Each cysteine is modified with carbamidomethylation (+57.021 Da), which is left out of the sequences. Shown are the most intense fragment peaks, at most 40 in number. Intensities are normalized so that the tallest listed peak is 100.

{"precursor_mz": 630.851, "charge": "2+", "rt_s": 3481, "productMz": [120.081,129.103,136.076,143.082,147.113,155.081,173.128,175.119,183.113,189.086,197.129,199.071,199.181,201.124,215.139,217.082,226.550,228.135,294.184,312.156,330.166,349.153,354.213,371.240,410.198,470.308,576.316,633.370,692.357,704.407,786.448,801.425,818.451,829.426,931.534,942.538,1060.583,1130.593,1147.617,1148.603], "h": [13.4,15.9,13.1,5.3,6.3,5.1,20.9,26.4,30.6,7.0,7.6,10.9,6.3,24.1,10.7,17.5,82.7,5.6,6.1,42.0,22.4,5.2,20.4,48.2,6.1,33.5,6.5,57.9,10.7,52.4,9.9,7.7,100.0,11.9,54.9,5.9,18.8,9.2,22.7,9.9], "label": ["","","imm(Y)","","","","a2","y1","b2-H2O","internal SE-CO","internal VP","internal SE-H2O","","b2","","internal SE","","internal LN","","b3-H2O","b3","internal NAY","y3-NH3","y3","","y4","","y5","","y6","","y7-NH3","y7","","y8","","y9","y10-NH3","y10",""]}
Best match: LSELNAYVPVR (high, 99%)
Theoretical neutral mass: 1259.6874 Da
Explained intensity: 76%
Backbone bonds with an ion: 9 of 10
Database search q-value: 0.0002
Neutral mass: 1259.687 Da
Order not shown by the fragments: P9-V10

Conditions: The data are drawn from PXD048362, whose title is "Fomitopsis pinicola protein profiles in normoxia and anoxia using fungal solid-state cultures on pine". Sample: Fomitopsis pinicola. The protease used was trypsin. The mass spectrometer was Orbitrap Exploris 480.